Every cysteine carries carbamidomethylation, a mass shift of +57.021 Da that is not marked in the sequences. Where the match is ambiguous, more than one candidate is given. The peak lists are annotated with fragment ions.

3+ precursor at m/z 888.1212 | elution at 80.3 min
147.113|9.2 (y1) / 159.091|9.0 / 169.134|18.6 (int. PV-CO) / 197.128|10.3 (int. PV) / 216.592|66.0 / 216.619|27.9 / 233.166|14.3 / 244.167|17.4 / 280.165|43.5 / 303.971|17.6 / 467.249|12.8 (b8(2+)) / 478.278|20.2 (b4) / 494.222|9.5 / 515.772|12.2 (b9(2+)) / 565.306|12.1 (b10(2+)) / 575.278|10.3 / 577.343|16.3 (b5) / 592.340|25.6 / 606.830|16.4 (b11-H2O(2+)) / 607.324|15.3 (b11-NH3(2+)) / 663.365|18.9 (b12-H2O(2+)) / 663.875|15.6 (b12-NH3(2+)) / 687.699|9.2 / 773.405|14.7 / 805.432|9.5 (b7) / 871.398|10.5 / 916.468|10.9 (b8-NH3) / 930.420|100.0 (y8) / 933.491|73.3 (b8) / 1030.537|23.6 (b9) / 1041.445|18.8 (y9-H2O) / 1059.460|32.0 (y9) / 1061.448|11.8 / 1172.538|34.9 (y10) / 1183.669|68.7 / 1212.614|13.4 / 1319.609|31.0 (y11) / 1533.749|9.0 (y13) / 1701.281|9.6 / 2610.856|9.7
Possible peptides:
1) HQIVVNNQPVTIFLEPNENAEEK: firm
Precursor mass error: +0.7 ppm | Intensity explained: 57% | Bonds covered: 11 of 22 | Protein match: E3 ubiquitin-protein ligase (DTX3L, E1BH71) | Position in protein: 74-96 | Organism: Bos taurus | Precursor neutral mass: 2661.342 Da | Order not fixed by the main ion series: H1-V4, T11-I12, P16-E22

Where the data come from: This sample is of Bos taurus origin. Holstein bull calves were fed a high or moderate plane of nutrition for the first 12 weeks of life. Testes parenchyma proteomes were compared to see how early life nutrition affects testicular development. The sample: material: testes parenchyma. Protein cleavage by trypsin. Instrument: Q Exactive, HCD.